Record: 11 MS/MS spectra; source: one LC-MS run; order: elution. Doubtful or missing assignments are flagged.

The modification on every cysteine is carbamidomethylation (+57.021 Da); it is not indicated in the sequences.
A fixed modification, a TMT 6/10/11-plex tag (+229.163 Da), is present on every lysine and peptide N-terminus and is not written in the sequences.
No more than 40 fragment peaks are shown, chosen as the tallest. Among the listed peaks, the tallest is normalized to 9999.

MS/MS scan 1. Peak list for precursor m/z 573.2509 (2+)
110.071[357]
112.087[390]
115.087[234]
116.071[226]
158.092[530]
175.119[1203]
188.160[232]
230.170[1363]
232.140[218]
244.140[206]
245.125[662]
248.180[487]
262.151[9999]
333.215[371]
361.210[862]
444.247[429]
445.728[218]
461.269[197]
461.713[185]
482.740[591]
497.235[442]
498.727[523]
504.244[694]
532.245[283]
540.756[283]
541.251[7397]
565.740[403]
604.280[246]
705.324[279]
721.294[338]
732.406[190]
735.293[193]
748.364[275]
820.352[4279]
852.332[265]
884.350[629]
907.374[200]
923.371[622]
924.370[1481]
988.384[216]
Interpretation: MM[Oxidation]CTDSR (0.45)
Fragment assignments:
Imm-R-NH3: 112.087
y1-NH3: 158.092
y1: 175.119
whole tag: 230.170
y2-H2O: 244.140
y2-NH3: 245.125
y2: 262.151
a1: 333.215
b1: 361.210
b2-CH4SO: 444.247
parent-CH4SO^2: 541.251
b3-CH4SO: 604.280
b4-CH4SO: 705.324
y6-CH4SO: 721.294
b5-CH4SO: 820.352
b5: 884.350

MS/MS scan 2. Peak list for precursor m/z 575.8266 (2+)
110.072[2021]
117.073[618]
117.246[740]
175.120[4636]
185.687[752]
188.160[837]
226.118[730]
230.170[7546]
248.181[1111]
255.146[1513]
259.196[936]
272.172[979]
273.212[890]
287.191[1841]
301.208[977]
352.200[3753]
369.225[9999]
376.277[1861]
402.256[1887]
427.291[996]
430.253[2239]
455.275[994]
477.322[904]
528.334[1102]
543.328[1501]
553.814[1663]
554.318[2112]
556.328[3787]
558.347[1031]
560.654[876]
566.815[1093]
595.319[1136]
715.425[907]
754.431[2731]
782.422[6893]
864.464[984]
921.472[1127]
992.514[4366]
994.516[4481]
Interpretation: GPATPEPPR (0.85)
Cleavages seen: 5 of 8
Organism: Gallus gallus
Fragment assignments:
y1: 175.120
whole tag: 230.170
y2-NH3: 255.146
a1: 259.196
y2: 272.172
b1: 287.191
y3-NH3: 352.200
y3: 369.225
a3: 427.291
a4: 528.334
b4: 556.328
parent-H2O^2: 566.815
y5: 595.319
a6: 754.431
b6: 782.422
y8: 864.464

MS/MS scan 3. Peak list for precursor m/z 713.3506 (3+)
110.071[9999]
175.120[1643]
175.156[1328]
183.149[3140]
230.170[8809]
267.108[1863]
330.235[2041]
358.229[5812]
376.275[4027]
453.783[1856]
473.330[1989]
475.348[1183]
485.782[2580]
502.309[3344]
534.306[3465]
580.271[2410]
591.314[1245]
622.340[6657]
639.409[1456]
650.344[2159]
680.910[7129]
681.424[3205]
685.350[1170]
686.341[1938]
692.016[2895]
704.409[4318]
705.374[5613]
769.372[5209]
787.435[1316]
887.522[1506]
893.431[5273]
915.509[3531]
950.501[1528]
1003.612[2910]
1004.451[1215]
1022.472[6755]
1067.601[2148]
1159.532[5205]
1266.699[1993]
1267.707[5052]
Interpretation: TFSGM[Oxidation]PIHENETSISSR (0.90)
Cleavages seen: 7 of 16
Fragment assignments:
Imm-H: 110.071
y1: 175.120
whole tag: 230.170
y10^2: 580.271
b4: 622.340
y6: 650.344
parent-CH4SO^3: 692.016
b5-CH4SO: 705.374
b5: 769.372
y8: 893.431
b7-CH4SO: 915.509
y9-H2O: 1004.451
y9: 1022.472
y10: 1159.532

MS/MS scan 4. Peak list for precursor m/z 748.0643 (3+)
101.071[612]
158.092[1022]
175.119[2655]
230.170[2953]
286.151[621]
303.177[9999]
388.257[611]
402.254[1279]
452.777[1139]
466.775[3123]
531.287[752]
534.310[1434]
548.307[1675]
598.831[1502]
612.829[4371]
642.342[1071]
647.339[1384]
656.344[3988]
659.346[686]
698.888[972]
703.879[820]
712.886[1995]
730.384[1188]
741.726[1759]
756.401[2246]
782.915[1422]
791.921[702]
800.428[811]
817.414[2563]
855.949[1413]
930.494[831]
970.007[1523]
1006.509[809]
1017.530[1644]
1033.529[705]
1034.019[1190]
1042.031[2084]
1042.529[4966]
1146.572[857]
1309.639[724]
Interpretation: no confident match

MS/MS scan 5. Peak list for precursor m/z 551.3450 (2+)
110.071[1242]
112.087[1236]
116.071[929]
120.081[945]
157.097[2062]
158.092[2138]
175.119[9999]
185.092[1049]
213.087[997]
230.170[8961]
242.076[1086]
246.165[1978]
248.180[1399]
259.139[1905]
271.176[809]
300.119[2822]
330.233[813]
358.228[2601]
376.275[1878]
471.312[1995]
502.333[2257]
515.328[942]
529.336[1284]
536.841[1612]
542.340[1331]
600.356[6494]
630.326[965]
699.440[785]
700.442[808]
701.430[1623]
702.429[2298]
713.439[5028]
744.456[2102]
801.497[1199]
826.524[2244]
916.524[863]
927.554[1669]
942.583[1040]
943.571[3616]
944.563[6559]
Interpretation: QLELLTR (0.85)
Cleavages seen: 6 of 6
Organism: Gallus gallus
Fragment assignments:
Imm-R-NH3: 112.087
y1-NH3: 158.092
y1: 175.119
whole tag: 230.170
y2-NH3: 259.139
a1: 330.233
b1: 358.228
b2: 471.312
y4: 502.333
parent-H2O^2: 542.340
b3: 600.356
b4: 713.439
y6: 744.456
b5: 826.524

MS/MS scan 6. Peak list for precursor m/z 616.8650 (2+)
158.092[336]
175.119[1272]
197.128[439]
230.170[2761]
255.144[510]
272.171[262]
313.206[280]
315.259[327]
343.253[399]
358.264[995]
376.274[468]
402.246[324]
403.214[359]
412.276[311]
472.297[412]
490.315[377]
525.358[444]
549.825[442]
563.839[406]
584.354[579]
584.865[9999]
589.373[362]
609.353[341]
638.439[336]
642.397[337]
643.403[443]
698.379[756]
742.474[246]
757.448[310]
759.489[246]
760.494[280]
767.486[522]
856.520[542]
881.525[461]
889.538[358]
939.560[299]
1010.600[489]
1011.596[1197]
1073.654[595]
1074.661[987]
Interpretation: M[Oxidation]VLIENLR (0.80)
Fragment assignments:
y1-NH3: 158.092
y1: 175.119
whole tag: 230.170
y3: 402.246
b2-CH4SO: 412.276
b3-CH4SO: 525.358
parent-CH4SO^2: 584.865
b4-CH4SO: 638.439
y6: 757.448
b5-CH4SO: 767.486
y7: 856.520
b6-CH4SO: 881.525

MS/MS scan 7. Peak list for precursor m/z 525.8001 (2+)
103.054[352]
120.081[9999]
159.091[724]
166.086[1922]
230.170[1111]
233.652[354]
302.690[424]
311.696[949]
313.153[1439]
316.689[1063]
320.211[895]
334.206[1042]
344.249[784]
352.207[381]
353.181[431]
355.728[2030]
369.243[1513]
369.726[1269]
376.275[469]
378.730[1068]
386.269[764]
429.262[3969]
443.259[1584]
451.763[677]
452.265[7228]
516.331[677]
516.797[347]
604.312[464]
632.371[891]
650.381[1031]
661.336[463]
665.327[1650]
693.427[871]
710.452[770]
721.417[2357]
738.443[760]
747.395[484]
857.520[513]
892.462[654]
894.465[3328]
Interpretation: unidentified

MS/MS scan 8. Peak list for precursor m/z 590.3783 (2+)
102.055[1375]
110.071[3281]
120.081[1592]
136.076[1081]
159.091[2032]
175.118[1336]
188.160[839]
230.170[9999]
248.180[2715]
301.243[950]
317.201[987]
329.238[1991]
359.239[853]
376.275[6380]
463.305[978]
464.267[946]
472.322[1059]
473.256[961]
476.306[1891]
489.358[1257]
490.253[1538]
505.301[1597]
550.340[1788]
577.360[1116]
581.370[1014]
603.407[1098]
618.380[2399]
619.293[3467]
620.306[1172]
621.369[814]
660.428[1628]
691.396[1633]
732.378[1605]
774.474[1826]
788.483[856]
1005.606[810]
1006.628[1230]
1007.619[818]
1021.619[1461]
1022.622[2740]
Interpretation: FLLGGSK (0.65)
Fragment assignments:
Imm-F: 120.081
whole tag: 230.170
y1: 376.275
y2: 463.305
parent-H2O^2: 581.370
b3: 603.407
b4: 660.428
Probably co-isolated: GFALVGVGSEASSK (3+), giving b3 505.301, y3 550.340, b4 618.380, b6 774.474

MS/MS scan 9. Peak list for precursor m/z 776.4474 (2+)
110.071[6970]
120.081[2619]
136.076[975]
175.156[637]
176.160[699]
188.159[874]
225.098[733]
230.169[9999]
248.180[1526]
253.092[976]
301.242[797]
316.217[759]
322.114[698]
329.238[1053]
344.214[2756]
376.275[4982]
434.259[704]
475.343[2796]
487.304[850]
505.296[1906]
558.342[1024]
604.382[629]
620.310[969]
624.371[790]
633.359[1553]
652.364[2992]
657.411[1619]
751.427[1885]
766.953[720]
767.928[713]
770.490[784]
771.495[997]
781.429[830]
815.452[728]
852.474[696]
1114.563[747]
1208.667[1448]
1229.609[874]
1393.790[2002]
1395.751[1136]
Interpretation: NPQFVFDVK (0.45)
Fragment assignments:
Imm-F: 120.081
whole tag: 230.169
a1: 316.217
b1: 344.214
y1: 376.275
y2: 475.343
parent-NH3^2: 767.928
b5: 815.452
y8: 1208.667

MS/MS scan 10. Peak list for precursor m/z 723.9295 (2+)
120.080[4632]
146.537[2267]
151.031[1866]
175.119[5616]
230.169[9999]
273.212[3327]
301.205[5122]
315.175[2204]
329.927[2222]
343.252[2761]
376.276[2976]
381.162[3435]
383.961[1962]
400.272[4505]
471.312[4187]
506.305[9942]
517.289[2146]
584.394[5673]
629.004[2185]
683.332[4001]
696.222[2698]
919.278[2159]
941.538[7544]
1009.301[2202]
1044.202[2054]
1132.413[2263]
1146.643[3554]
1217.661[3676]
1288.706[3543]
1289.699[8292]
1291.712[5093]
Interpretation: AVALIEDIFAR (0.90)
Cleavages seen: 6 of 10
Organism: Gallus gallus
Fragment assignments:
Imm-F: 120.080
y1: 175.119
whole tag: 230.169
a1: 273.212
b1: 301.205
b2: 400.272
b3: 471.312
y4: 506.305
b4: 584.394
b7: 941.538
y10: 1146.643

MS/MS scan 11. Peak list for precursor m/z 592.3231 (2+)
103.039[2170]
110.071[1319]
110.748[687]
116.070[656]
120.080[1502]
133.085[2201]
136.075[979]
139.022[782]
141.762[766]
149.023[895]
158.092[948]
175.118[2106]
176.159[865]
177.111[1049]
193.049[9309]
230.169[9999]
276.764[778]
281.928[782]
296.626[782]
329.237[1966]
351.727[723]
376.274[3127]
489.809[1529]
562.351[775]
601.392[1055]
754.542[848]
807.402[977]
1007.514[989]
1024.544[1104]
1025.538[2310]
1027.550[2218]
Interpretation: none found

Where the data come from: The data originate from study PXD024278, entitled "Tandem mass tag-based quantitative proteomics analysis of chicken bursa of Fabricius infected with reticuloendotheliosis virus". Organism(s): Gallus gallus. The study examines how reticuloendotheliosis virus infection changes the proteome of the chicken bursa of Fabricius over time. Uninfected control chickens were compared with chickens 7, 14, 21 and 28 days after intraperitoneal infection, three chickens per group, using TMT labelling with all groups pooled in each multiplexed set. Experimental condition: strain: specific-pathogen-free chicken; material: bursa of Fabricius; fraction: 8. Proteins were subjected to digestion with trypsin. For these measurements the instrument was Q Exactive Plus and fragmentation was done by HCD.